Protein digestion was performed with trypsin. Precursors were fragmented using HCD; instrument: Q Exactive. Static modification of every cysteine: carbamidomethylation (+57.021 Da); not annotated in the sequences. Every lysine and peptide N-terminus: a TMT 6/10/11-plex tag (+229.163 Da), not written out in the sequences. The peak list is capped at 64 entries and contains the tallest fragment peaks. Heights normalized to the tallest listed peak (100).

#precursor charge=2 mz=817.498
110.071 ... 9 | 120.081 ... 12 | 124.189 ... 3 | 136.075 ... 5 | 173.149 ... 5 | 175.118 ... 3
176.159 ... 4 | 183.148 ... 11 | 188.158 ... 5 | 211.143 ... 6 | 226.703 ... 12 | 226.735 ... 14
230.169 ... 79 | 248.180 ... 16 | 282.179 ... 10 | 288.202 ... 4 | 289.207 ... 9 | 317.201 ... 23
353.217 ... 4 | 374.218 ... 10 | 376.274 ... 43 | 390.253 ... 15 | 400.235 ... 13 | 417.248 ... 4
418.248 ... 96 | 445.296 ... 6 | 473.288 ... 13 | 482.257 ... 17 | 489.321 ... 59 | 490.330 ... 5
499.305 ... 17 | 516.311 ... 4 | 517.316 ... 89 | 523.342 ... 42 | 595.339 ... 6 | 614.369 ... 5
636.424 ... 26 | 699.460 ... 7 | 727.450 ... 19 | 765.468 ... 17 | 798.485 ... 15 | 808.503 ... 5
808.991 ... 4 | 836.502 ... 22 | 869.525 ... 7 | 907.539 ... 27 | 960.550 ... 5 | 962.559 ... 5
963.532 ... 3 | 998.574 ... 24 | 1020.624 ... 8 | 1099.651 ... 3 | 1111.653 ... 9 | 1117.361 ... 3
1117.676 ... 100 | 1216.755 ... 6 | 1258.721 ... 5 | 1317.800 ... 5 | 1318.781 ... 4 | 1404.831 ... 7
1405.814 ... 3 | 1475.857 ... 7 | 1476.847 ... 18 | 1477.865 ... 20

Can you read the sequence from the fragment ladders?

The precursor's neutral mass is 1632.981 Da, given m/z 817.498 and charge 2+.

y series from the C-terminal end, starting value H2O + H+ (19.018):
y1 376.274: +357.256 = K(+229.16)
y2 523.342: +147.068 = F
y3 636.424: +113.082 = L/I
y4 765.468: +129.044 = E
y5 836.502: +71.034 = A
y6 907.539: +71.037 = A
y7 1020.624: +113.085 = L/I
y8 1117.676: +97.052 = P
y9 1216.755: +99.079 = V
y10 1317.800: +101.045 = T
Mass difference, last y ion to MH+: 316.19 = S with the terminal +229.16

Starting from a proton (1.007), the b series reads from the N-terminus:
b1 317.201: +316.194 = S with the terminal +229.16
b2 418.248: +101.047 = T
b3 517.316: +99.068 = V
b4 614.369: +97.053 = P
b5 727.450: +113.081 = L/I
b6 798.485: +71.035 = A
b7 869.525: +71.040 = A
b8 998.574: +129.049 = E
b9 1111.653: +113.079 = L/I
b10 1258.721: +147.068 = F
MH+ - H2O - last b ion: 357.26 = K(+229.16)

The matching peptide is STVPIAAEIFK; 1632.986 Da is its calculated mass. Caveat: nothing in these steps tells L from I.

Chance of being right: 99%
Matched peaks: Imm-F (120.081), int PI-CO (183.148), int PI (211.143), tag ion (230.169), int PIA (282.179), a(1)+ (289.207), b(1)+ (317.201), int PIAA (353.217), y(1)+ (376.274), a(2)+ (390.253), b(2)-H2O+ (400.235), b(2)+ (418.248), int PIAAE (482.257), a(3)+ (489.321), a(3)+ 13C (490.330), b(3)-H2O+ (499.305), b(3)+ (517.316), y(2)+ (523.342), int PIAAEI (595.339), b(4)+ (614.369), y(3)+ (636.424), a(5)+ (699.460), b(5)+ (727.450), y(4)+ (765.468), b(6)+ (798.485), y(5)+ (836.502), b(7)+ (869.525), y(6)+ (907.539), b(8)+ (998.574), y(7)+ (1020.624), b(9)+ (1111.653), y(8)+ (1117.676), y(9)+ (1216.755), b(10)+ (1258.721), y(10)+ (1317.800)